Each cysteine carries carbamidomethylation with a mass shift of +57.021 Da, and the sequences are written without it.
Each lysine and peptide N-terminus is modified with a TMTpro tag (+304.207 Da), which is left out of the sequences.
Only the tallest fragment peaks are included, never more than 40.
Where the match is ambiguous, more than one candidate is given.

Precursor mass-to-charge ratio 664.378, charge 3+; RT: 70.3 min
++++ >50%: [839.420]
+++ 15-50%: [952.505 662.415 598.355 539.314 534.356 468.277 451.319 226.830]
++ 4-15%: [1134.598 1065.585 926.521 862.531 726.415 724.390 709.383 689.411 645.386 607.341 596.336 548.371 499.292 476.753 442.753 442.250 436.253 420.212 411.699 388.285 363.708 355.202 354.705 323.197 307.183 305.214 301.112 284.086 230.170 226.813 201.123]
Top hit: YAGQDLISLQM[+15.9949]K
Conf.: 99%
Lower-ranked matches: nothing close
Modified residues: oxidation on M11 | Elemental formula: C76[13C]14H149N17[15N]4O26S | Monoisotopic mass: 1990.1054 Da | Backbone bonds with an ion: 10 of 11 | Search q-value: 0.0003 | From protein: Component of the Tol biopolymer transport system (Bd2053, Q6MLF8) | Organism: Bdellovibrio bacteriovorus | Order not fixed by the main ion series: S8-L9
Fragment ions:
m/z 201.123: int. IS
m/z 301.112: int. GQD
m/z 305.214: intact tag
m/z 355.202: y3-NH3++
m/z 363.708: y3++
m/z 451.319: y1
m/z 468.277: b1
m/z 534.356: y2-CH4SO
m/z 539.314: b2
m/z 596.336: b3
m/z 598.355: y2
m/z 662.415: y3-CH4SO
m/z 709.383: y3-NH3
m/z 724.390: b4
m/z 726.415: y3
m/z 839.420: b5
m/z 862.531: y5-CH4SO
m/z 926.521: y5
m/z 952.505: b6
m/z 1065.585: b7
m/z 1134.598: b8-H2O

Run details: Sample species: Bdellovibrio bacteriovorus HD100. Sample conditions: strain: HD100 and K-12 MG1655; material: cell pellet; genotype: wild type; medium: Ca/HEPES buffer. The protease used was trypsin. Source instrument: Orbitrap Fusion Lumos.